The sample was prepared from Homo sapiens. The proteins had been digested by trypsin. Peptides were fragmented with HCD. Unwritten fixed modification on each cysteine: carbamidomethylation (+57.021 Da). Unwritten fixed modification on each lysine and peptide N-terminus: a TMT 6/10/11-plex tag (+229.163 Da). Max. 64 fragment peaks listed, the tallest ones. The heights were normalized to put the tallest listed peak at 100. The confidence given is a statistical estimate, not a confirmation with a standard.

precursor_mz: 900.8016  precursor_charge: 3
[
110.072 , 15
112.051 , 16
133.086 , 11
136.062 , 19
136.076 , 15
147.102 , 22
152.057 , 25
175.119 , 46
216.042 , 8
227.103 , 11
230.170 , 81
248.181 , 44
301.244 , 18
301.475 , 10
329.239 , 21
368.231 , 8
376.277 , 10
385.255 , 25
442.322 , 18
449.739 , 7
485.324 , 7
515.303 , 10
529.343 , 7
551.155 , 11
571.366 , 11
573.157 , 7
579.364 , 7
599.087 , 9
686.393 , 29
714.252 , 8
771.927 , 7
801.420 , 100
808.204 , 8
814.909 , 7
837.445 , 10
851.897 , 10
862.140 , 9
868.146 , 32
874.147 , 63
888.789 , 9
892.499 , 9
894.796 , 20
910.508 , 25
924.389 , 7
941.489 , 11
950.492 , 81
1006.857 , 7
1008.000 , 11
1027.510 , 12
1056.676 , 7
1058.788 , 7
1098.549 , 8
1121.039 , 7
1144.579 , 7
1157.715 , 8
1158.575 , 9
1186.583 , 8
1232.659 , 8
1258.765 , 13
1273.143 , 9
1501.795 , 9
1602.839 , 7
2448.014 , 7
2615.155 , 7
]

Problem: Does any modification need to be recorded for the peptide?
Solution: Yes - phosphorylation on Y10.

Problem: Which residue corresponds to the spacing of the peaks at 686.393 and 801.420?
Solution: Subtraction gives 115.027, which matches the residue mass of aspartate (D) (115.027).

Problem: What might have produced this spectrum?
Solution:
#1 VLEDDPEATY(+79.97)TTSGGKIPIR - 0.99

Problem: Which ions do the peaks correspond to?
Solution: 136.076 (imm. Y); 175.119 (y1); 216.042 (imm. Y(ph)); 227.103 (int(PE)); 230.170 (cleaved tag); 301.244 (a1); 329.239 (b1); 368.231 (y3-NH3); 385.255 (y3); 442.322 (b2); 485.324 (y7 2+); 571.366 (b3); 579.364 (y9 2+); 686.393 (b4); 801.420 (b5); 837.445 (y13 2+); 868.146 (parent-H3PO4 3+); 894.796 (parent-H2O 3+); 941.489 (y15-H2O 2+); 950.492 (y15 2+); 1008.000 (y16 2+); 1027.510 (b7); 1056.676 (y8); 1098.549 (b8); 1121.039 (y18-H2O 2+); 1157.715 (y9); 1158.575 (b17 2+); 1186.583 (y19 2+); 1258.765 (y10); 1501.795 (y11); 1602.839 (y12)

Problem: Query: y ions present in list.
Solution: y1, y3, y7, y8, y9, y10, y11, y12, y13, y15, y16 and y19.

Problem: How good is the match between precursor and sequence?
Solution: The error is +0.2 ppm relative to the theoretical m/z of 900.8014.

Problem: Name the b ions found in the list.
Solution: b1, b2, b3, b4, b5, b7, b8 and b17.

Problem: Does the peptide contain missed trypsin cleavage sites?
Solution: 1: after K16.